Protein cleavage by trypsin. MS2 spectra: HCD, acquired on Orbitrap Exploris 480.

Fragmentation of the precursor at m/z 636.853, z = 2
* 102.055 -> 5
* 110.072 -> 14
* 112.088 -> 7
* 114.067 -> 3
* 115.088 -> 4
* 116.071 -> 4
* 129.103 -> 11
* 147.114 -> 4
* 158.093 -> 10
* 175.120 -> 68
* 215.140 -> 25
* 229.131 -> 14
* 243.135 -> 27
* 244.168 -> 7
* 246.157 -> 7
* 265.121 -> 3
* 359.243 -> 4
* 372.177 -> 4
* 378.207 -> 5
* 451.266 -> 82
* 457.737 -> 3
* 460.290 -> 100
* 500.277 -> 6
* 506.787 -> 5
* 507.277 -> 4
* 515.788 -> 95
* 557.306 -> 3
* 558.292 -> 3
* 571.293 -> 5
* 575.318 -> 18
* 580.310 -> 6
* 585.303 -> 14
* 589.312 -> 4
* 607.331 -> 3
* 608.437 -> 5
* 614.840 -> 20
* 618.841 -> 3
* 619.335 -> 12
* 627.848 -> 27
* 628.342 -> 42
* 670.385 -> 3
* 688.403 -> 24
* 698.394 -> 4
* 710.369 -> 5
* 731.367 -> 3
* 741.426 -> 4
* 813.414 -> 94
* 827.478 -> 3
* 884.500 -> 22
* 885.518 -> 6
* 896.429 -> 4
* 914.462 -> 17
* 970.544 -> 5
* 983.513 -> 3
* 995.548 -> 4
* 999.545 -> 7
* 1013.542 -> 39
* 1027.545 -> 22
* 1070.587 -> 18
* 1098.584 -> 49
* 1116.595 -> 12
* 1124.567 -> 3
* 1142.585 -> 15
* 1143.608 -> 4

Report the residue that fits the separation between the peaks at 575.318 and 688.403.
A gap of 113.085 fits leucine or isoleucine (L/I), residue mass 113.084.

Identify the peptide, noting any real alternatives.
  LEEGRIDTLAR (99%)

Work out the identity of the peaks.
immonium E = 102.055, immonium R-NH3 = 112.088, y1-NH3 = 158.093, y1 = 175.120, a2 = 215.140, y2-NH3 = 229.131, b2 = 243.135, y2 = 246.157, y3 = 359.243, b3 = 372.177, y8++ = 451.266, b8++ = 457.737, y4 = 460.290, y9-H2O++ = 506.787, y9-NH3++ = 507.277, y9++ = 515.788, y5-H2O = 557.306, y5-NH3 = 558.292, y5 = 575.318, y10++ = 580.310, b5 = 585.303, parent-H2O++ = 627.848, parent-NH3++ = 628.342, y6-H2O = 670.385, y6 = 688.403, b7 = 813.414, y7-NH3 = 827.478, y8-NH3 = 884.500, b8 = 914.462, y9-NH3 = 1013.542, b9 = 1027.545, a10 = 1070.587, b10 = 1098.584, y10-NH3 = 1142.585

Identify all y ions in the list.
y1, y2, y3, y4, y5, y6, y8, y9 and y10.

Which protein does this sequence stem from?
Uncharacterized protein (DVU_3117, Q726J0, Nitratidesulfovibrio vulgaris), residues 83 to 93.

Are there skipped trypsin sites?
Number missed: 1, directly after R5.

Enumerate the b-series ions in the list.
b2, b3, b5, b7, b8, b9 and b10.